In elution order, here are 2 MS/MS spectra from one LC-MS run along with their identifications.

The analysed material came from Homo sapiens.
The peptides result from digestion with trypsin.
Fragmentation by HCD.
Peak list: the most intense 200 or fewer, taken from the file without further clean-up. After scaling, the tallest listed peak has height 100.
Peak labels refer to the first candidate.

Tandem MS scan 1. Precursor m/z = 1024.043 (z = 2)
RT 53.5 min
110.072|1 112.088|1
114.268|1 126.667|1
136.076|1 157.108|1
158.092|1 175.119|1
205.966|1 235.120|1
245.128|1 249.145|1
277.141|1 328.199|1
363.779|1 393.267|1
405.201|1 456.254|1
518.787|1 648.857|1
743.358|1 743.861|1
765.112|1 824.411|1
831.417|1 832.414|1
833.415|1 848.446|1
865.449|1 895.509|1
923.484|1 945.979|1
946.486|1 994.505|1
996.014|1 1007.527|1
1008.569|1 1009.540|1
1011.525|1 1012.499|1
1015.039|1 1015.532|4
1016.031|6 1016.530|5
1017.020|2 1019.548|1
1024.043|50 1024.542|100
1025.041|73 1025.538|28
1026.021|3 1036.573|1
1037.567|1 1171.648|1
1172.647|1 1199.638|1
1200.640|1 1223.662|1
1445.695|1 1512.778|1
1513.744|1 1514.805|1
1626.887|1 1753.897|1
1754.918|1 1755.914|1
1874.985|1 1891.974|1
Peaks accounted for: 175.119 = y1 +R, 848.446 = y7, 1011.525 = y8 +Y, 1223.662 = y10 +VI, 1512.778 = y13 +SMA, 1753.897 = y15 +QI, 945.979 = y16++ +H, 824.411 = b7, 923.484 = b8 +V, 1036.573 = b9 +I, 518.787 = b9++, 1199.638 = b10 +Y, 648.857 = b11++ +P, 157.108 = y1-H2O, 158.092 = y1-NH3, 328.199 = y3-NH3, 456.254 = y4-NH3, 831.417 = y7-NH3, 277.141 = b2-NH3, 405.201 = b3-NH3, 1019.548 = b9-NH3, 1171.648 = a10, 1015.039 = precursor-H2O++, 1015.532 = precursor-NH3++, 1024.043 = precursor++, 245.128 = internal-PF, 110.072 = Imm-H, 112.088 = Imm-R-NH3, 136.076 = Imm-Y, 832.414 = y7-NH3 13C, 833.415 = y7-NH3 13C2, 1016.031 = precursor-NH3++ 13C, 1016.530 = precursor-NH3++ 13C2, 1024.542 = precursor++ 13C, 1025.041 = precursor++ 13C2, 1025.538 = precursor++ 13C3, 1172.647 = a10 13C, 1200.640 = b10 13C
Best match: RHQISMAVIYPFMQGLR (0.99)
Modified residues: none
Calculated monoisotopic mass: 2046.0655 Da
Order taken from the database: Q3-I4, S5-A7, F12-L16

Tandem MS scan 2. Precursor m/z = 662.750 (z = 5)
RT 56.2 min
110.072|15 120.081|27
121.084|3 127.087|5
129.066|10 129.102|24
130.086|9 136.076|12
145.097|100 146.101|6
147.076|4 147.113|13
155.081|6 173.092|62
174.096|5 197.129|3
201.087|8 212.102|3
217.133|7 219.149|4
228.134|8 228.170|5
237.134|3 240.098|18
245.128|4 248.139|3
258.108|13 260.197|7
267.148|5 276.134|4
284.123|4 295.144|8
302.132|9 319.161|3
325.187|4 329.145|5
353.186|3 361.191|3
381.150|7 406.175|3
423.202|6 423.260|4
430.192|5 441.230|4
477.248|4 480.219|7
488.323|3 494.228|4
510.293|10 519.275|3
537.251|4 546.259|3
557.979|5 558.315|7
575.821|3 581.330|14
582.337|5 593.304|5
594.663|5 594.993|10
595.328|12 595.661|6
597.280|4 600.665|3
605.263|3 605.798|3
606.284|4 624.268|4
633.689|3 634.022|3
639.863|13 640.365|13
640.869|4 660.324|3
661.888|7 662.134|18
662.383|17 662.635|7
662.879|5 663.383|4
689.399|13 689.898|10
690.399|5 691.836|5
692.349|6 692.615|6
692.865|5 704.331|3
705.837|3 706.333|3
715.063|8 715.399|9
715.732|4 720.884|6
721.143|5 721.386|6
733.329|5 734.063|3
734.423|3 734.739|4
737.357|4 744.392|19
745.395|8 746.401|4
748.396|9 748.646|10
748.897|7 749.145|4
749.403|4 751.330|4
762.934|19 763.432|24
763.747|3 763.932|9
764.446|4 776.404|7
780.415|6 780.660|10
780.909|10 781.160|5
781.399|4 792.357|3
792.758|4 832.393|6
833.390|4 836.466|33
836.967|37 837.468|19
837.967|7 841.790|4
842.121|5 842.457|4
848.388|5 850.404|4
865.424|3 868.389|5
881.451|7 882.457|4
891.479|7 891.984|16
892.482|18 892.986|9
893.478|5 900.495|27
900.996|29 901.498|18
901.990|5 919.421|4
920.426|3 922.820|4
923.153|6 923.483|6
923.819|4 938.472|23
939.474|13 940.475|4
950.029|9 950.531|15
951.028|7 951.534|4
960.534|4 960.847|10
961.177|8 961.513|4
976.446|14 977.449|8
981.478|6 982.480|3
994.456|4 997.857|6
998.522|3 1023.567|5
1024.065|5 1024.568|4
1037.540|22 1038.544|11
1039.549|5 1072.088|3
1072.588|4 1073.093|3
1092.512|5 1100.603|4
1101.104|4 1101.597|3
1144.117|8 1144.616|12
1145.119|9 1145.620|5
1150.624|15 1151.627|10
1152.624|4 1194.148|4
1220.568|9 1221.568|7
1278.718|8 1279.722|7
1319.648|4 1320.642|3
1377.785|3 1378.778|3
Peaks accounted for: 147.113 = y1 +K, 260.197 = y2 +I, 423.260 = y3 +Y, 510.293 = y4 +S, 581.330 = y5 +A, 744.392 = y6 +Y, 881.451 = y7 +H, 441.230 = y7++, 938.472 = y8 +G, 1037.540 = y9 +V, 519.275 = y9++, 1150.624 = y10 +I, 575.821 = y10++, 1278.718 = y11 +K, 639.863 = y11++, 1377.785 = y12 +V, 689.399 = y12++, 762.934 = y13++ +F, 836.466 = y14++ +F, 557.979 = y14+++, 900.495 = y15++ +Q, 600.665 = y15+++, 950.029 = y16++ +V, 633.689 = y16+++, 1023.567 = y17++ +F, 1072.088 = y18++ +P, 715.063 = y18+++, 1100.603 = y19++ +G, 734.063 = y19+++, 1144.117 = y20++ +S, 841.790 = y22+++ +HV, 922.820 = y24+++ +NE, 173.092 = b2 +TA, 302.132 = b3 +E, 430.192 = b4 +Q, 705.837 = b13++, 129.102 = y1-H2O, 130.086 = y1-NH3, 891.984 = y15-NH3++, 155.081 = b2-H2O, 284.123 = b3-H2O, 546.259 = b10-H2O++, 145.097 = a2, 201.087 = internal-AE, 217.133 = internal-PF-CO, 228.134 = internal-IN, 228.170 = internal-VK, 237.134 = internal-HV, 240.098 = internal-EQ-H2O, 245.128 = internal-PF, 248.139 = internal-QF-CO, 258.108 = internal-EQ, 267.148 = internal-FF-CO, 276.134 = internal-QF, 295.144 = internal-FF, 329.145 = internal-AEQ, 381.150 = internal-NEH, 423.202 = internal-QFF, 480.219 = internal-NEHV, 488.323 = internal-FVKI, 110.072 = Imm-H, 120.081 = Imm-F, 136.076 = Imm-Y, 121.084 = Imm-F 13C, 146.101 = a2 13C, 174.096 = b2 13C, 558.315 = y14+++ 13C, 582.337 = y5 13C, 634.022 = y16+++ 13C, 640.365 = y11++ 13C, 640.869 = y11++ 13C2, 689.898 = y12++ 13C, 690.399 = y12++ 13C2, 706.333 = b13++ 13C, 715.399 = y18+++ 13C, 715.732 = y18+++ 13C2, 745.395 = y6 13C, 746.401 = y6 13C2, 763.432 = y13++ 13C, 763.932 = y13++ 13C2, 836.967 = y14++ 13C, 837.468 = y14++ 13C2, 837.967 = y14++ 13C3, 842.121 = y22+++ 13C, 842.457 = y22+++ 13C2, 882.457 = y7 13C, 892.482 = y15-NH3++ 13C, 892.986 = y15-NH3++ 13C2, 900.996 = y15++ 13C, 901.498 = y15++ 13C2, 923.153 = y24+++ 13C, 923.483 = y24+++ 13C2, 923.819 = y24+++ 13C3, 939.474 = y8 13C, 940.475 = y8 13C2, 950.531 = y16++ 13C, 951.028 = y16++ 13C2, 951.534 = y16++ 13C3, 1024.065 = y17++ 13C, 1024.568 = y17++ 13C2, 1038.544 = y9 13C, 1039.549 = y9 13C2, 1072.588 = y18++ 13C, 1073.093 = y18++ 13C2, 1101.104 = y19++ 13C, 1101.597 = y19++ 13C2, 1144.616 = y20++ 13C, 1145.119 = y20++ 13C2, 1145.620 = y20++ 13C3, 1151.627 = y10 13C, 1152.624 = y10 13C2, 1279.722 = y11 13C, 1378.778 = y12 13C
Best match: TAEQINEHVSGPFVQFFVKIVGHYASYIK with an M+1 precursor (0.85)
Modified residues: none
Calculated monoisotopic mass: 3307.7030 Da
Order taken from the database: T1-A2, N6-E7, H8-V9